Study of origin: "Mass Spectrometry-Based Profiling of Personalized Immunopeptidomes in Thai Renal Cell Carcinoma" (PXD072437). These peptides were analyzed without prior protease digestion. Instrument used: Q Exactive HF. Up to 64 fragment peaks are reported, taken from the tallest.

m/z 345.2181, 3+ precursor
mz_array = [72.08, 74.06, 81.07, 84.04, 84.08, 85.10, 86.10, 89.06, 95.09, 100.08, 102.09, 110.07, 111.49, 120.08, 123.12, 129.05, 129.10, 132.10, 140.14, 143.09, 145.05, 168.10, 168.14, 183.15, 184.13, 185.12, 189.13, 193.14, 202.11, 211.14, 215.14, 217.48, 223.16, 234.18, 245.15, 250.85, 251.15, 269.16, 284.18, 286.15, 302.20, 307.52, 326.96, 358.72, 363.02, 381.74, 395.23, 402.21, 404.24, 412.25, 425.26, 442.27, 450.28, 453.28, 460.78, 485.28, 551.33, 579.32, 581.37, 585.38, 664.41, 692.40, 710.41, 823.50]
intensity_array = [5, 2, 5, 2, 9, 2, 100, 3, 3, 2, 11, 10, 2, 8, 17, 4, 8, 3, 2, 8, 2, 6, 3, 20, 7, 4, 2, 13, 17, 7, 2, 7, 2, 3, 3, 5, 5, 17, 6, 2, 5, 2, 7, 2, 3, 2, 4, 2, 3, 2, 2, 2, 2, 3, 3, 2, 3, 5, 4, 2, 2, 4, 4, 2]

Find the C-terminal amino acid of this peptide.
Residue: leucine or isoleucine (L/I).

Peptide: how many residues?
9 residues in total.

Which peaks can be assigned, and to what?
132.10 = y(1), 269.16 = y(2), 453.28 = y(4), 710.41 = y(6), 823.50 = y(7), 412.25 = y(7)++, 460.78 = y(8)++, 307.52 = y(8)+++, 211.14 = b(2), 581.37 = b(5), 251.15 = y(2)-H2O, 692.40 = y(6)-H2O, 183.15 = a(2), 442.27 = internal-LEKA, 450.28 = internal-KAIH, 84.04 = Imm-E-H2O, 84.08 = Imm-K-NH3, 86.10 = Imm-L/I, 110.07 = Imm-H

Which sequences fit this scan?
LPLEKAIHI
How sure: high, 99%